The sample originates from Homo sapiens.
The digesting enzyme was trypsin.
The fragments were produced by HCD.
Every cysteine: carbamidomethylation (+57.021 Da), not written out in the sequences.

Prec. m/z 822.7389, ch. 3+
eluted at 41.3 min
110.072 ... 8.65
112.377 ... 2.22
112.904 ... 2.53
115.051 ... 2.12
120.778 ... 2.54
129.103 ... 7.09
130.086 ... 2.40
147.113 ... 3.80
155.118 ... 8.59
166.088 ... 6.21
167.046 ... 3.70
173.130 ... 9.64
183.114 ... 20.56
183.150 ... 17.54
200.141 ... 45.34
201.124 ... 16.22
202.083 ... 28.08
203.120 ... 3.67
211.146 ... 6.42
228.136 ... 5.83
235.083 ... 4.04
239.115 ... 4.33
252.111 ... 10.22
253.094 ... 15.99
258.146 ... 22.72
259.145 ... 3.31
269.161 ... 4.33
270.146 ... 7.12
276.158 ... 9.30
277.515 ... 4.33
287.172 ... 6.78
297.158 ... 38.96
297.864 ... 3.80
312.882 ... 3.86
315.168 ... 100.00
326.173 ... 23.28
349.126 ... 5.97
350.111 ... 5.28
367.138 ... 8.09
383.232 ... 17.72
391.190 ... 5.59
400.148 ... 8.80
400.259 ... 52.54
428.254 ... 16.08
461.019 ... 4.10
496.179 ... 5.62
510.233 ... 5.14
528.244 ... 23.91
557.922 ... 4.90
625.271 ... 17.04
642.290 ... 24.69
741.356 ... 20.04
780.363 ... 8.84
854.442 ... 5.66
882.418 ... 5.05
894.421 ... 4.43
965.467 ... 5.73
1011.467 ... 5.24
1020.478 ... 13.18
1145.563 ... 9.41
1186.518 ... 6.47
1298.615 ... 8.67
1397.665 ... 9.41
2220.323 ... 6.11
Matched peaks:
H immonium	110.072
y1-H2O	129.103
y1-NH3	130.086
y1	147.113
a2	173.130
b2-H2O	183.114
int. IP-CO	183.150
int. NI-CO	200.141
b2	201.124
int. SN	202.083
int. IP	211.146
int. NI	228.136
int. TH	239.115
int. HN	252.111
int. HD	253.094
y2-H2O	258.146
y2	276.158
a3	287.172
b3-H2O	297.158
b3	315.168
int. PLD	326.173
int. NHD	367.138
y3	391.190
a4	400.259
b4	428.254
int. NHDQ[Deamidated]	496.179
y4-H2O	510.233
y4	528.244
y5	642.290
y6	741.356
y7	854.442
y8-NH3	965.467
y17-NH3^2	1011.467
y9	1145.563
Proposed sequence: ISNIPLDSETHNYQIVNHDQ[Deamidated]K, 99%
Calculated monoisotopic mass: 2465.1823 Da
Share of listed intensity explained: 76%
Cleavages seen: 11 of 20
Source protein: Kelch repeat and BTB domain-containing protein 7 (KBTBD7, Q8WVZ9)
Protein positions: 547-567
Neutral mass: 2465.195 Da
Order taken from the database: I1-S2, P5-N12, Y13-Q14